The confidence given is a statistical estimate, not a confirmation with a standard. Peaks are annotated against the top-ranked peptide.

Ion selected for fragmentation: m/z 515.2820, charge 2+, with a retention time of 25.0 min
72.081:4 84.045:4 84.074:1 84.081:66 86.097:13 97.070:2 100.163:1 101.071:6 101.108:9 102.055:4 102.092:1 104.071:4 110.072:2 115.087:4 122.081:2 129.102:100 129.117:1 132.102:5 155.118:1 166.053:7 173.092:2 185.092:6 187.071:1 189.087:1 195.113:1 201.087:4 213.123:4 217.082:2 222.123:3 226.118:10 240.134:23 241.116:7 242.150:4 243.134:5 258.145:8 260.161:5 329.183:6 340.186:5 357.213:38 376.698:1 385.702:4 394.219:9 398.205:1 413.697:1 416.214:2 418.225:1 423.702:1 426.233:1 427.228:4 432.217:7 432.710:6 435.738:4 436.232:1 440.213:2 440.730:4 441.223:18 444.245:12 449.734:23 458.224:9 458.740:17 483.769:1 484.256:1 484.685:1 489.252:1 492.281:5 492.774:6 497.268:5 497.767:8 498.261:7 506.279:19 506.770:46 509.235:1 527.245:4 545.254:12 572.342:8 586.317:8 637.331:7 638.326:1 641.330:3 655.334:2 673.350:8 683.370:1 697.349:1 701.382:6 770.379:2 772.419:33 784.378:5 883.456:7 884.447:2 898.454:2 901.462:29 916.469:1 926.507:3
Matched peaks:
- E-H2O immonium, 84.045
- K-NH3 immonium, 84.081
- L/I immonium, 86.097
- Q immonium, 101.071
- a1, 101.108
- E immonium, 102.055
- y1, 132.102
- internal EA-CO, 173.092
- internal SP, 185.092
- internal EA, 201.087
- internal PQ, 226.118
- b2-H2O, 240.134
- b2-NH3, 241.116
- y2-H2O, 242.150
- y2-NH3, 243.134
- b2, 258.145
- y2, 260.161
- b3, 329.183
- y3-NH3, 340.186
- y3, 357.213
- b7-H2O^2+, 376.698
- b7^2+, 385.702
- internal AEKS, 416.214
- y4-H2O, 426.233
- b4-H2O, 440.213
- b8-H2O^2+, 440.730
- b8-NH3^2+, 441.223
- y4, 444.245
- b8^2+, 449.734
- b4, 458.224
- p-H2O^2+, 506.279
- p-NH3^2+, 506.770
- y5, 572.342
- b5, 586.317
- b6-H2O, 655.334
- b6, 673.350
- y6-H2O, 683.370
- y6, 701.382
- y7, 772.419
- y8-H2O, 883.456
- b8, 898.454
- y8, 901.462
Possible sequences:
1. KEAEKSPQL: 0.99
Modified residues: none; Elemental formula: C44H76N12O16; Precursor error: -0.8 ppm; Matched intensity: 63%; Organism: Homo sapiens; Measured neutral mass: 1028.549 Da; Residues the ladder does not order: none

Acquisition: The analysed material came from Homo sapiens. The peptides were measured without protease digestion. Data were collected with HCD fragmentation on Q Exactive.